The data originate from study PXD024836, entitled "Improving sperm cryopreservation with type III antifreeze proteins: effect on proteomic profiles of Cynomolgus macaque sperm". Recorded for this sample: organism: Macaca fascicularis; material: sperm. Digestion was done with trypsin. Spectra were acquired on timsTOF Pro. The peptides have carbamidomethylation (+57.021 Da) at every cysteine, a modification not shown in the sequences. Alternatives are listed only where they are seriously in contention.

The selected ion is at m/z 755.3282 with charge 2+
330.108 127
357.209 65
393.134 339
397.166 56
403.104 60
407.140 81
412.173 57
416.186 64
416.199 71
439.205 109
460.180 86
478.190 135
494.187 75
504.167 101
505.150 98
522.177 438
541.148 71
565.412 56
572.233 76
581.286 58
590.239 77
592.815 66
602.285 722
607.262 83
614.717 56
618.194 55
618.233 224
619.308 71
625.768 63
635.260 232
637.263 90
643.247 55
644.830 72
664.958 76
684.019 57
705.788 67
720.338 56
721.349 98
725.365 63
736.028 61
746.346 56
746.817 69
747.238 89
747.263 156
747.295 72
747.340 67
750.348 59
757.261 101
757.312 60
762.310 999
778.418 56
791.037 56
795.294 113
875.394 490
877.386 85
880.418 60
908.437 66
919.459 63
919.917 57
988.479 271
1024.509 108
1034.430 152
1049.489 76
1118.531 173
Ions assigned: 602.285 is y5+, 762.310 is y6+ +C, 875.394 is y7+ +L, 988.479 is y8+ +L, 393.134 is b3+ +DNY, 522.177 is b4+ +E, 635.260 is b5+ +L, 504.167 is b4-H2O+, 505.150 is b4-NH3+, 618.233 is b5-NH3+, 607.262 is a5+, 746.817 is precursor-NH3++
Match: DNYELLCPDNTR 0.90
PTMs: only the fixed ones | Calculated monoisotopic mass: 1508.6566 Da | Precursor error: -9.7 ppm | Backbone bonds with an ion: 5 of 11 | Order not fixed by the main ion series: D1-Y3, P8-R12